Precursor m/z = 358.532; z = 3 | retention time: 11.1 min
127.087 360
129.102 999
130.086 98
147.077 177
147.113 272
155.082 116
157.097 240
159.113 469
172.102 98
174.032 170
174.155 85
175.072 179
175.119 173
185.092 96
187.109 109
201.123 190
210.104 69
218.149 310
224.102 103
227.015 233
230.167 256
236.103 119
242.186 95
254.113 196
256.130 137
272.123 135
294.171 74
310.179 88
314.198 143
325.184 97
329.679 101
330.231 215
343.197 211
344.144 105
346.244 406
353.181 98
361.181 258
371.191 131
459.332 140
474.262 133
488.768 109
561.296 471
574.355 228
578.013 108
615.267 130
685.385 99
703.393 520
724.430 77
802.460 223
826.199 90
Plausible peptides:
1. PSSVEDIKAK - secure, 99%
Modifications: none; Matched intensity: 64%; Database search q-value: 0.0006
Assigned peaks: 129.102 y1-H2O | 130.086 y1-NH3 | 147.077 internal SS-CO | 147.113 y1 | 157.097 a2 | 159.113 internal SV-CO | 175.072 internal SS | 185.092 b2 | 187.109 internal SV | 201.123 y2-NH3 | 218.149 y2 | 230.167 y4++ | 242.186 internal IK | 254.113 b3-H2O | 272.123 b3 | 343.197 y6-H2O++ | 344.144 internal VED | 346.244 y3 | 353.181 b4-H2O | 371.191 b4 | 459.332 y4 | 488.768 y9++ | 574.355 y5 | 615.267 b6 | 685.385 y6-H2O | 703.393 y6 | 802.460 y7

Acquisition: Taxon: Homo sapiens. Recorded for this sample: treatment: bait: KAT6A-P300 fusion. Proteins were proteolysed with trypsin. MS instrument: Orbitrap Exploris 480 | fragmentation: HCD.